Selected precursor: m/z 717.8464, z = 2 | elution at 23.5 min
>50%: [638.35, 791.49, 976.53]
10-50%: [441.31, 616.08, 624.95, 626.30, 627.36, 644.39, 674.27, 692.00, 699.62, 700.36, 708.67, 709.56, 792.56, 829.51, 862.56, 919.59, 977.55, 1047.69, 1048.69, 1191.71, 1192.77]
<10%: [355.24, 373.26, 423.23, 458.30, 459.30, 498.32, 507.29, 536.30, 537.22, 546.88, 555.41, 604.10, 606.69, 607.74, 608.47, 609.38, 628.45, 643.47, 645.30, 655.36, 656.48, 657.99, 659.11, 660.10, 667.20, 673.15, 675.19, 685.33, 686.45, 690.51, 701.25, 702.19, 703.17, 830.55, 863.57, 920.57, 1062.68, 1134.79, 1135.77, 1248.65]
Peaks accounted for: y3-H2O 355.24 | y3 373.26 | b6-H2O 441.31 | b6 459.30 | b7-H2O 498.32 | y4 536.30 | b8-H2O 555.41 | y14-H2O++ 616.08 | y14++ 624.95 | b9 644.39 | b9 13C 645.30 | y7 791.49 | y7 13C 792.56 | y8 862.56 | y8 13C 863.57 | y9 919.59 | y9 13C 920.57 | y10 976.53 | y10 13C 977.55 | y11 1047.69 | y11 13C 1048.69 | b13 1062.68 | y12 1134.79 | y13 1191.71 | y13 13C 1192.77 | y14 1248.65
Best hit: SVGGSAGGAPSAYEPK
Conf.: very high
Runners-up: none found
Modified residues: none; Elemental formula: C61H95N17O23; Monoisotopic mass: 1433.6787 Da; Precursor error: -0.3 ppm; Observed mass: 1433.678 Da

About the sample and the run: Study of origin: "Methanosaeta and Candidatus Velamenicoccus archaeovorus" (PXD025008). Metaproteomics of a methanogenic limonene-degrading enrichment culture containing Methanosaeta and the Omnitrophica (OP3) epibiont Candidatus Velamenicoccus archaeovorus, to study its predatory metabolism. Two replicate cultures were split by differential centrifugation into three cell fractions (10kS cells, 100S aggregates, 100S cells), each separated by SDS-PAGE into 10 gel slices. Enzyme: trypsin. These are CID spectra acquired on LTQ Orbitrap Velos. MS2 resolution: low (0.5 m/z tolerance).